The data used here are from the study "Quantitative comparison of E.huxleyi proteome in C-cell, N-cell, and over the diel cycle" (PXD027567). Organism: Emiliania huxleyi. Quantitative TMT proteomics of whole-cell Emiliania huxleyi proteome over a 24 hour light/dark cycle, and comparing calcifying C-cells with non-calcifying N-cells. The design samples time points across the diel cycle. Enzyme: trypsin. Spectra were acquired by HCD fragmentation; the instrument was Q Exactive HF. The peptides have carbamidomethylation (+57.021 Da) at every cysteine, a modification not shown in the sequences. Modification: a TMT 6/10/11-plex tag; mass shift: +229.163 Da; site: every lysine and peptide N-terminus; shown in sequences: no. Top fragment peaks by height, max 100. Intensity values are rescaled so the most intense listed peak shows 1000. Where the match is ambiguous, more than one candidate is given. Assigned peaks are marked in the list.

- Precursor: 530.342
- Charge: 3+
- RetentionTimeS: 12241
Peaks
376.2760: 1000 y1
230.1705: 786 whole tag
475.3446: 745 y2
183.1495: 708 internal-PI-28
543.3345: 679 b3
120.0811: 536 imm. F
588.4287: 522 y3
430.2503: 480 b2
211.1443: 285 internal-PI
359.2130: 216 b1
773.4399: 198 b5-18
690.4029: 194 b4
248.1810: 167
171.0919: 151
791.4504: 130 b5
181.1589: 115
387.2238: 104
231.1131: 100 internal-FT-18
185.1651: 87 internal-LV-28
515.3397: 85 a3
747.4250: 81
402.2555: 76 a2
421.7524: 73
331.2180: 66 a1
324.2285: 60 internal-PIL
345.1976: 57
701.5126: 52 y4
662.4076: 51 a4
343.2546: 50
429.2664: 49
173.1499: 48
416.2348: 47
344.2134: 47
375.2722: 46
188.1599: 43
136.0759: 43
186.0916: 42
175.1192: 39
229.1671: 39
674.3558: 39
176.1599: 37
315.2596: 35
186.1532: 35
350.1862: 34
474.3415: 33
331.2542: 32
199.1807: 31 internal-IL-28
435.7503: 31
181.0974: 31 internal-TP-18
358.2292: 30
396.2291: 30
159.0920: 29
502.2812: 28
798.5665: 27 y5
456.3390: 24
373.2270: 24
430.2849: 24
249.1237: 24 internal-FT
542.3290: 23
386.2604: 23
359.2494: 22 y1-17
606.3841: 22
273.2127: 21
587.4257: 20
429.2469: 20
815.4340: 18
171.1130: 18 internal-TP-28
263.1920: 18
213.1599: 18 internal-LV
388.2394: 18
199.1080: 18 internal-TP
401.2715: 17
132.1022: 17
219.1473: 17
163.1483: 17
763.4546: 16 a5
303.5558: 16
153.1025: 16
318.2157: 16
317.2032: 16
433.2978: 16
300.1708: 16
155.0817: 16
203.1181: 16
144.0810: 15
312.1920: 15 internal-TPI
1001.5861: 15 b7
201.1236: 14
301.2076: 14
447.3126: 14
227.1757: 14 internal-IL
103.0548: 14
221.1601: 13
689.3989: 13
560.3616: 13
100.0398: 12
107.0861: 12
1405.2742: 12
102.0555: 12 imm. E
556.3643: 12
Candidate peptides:
1. EALFTPILVK [confident, 99%]
Modified residues: only the fixed ones
Bond coverage: 9 of 9
Protein: Uncharacterized protein (EMIHUDRAFT_434557, R1FA64)
Location: 113-122
Protein's organism: Emiliania huxleyi
Stretches of unproven order: none